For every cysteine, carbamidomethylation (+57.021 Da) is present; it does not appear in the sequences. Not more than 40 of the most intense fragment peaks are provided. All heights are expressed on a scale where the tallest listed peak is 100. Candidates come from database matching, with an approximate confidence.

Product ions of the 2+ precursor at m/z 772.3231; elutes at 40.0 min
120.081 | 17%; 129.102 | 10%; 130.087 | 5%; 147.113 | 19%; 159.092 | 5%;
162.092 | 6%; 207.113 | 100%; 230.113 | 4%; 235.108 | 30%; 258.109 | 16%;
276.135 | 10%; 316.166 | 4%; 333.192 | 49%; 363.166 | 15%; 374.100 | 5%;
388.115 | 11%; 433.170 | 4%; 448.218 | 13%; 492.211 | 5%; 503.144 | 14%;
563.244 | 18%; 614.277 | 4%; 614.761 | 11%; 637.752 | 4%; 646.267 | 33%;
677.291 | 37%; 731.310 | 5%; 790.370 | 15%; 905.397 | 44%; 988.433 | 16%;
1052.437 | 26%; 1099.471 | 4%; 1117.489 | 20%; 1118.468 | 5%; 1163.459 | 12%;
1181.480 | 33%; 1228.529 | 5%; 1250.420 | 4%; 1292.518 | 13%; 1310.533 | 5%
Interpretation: SFQEM[+15.9949]DLNDDWK
Probability correct: 99%
Calculated mass: 1542.6297 Da | Explained intensity: 84% | Backbone bonds with an ion: 10 of 11 | Source protein: Peptidyl-prolyl cis-trans isomerase FKBP14 (FKBP14, Q9NWM8) | Location: 143-154 | Precursor neutral mass: 1542.632 Da
Ion assignments: [(120.081, "Imm-F"), (129.102, "y1-H2O"), (130.087, "y1-NH3"), (147.113, "y1"), (159.092, "Imm-W"), (207.113, "a2"), (230.113, "internal QE-CO"), (235.108, "b2"), (258.109, "internal QE"), (276.135, "internal FQ"), (316.166, "y2-NH3"), (333.192, "y2"), (363.166, "b3"), (448.218, "y3"), (492.211, "b4"), (563.244, "y4"), (646.267, "y10-H2O++"), (677.291, "y5"), (790.370, "y6"), (905.397, "y7"), (988.433, "y8-CH4SO"), (1052.437, "y8"), (1163.459, "y9-H2O"), (1181.480, "y9"), (1292.518, "y10-NH3")]

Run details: The biological material was derived from Homo sapiens. Fragmented by HCD.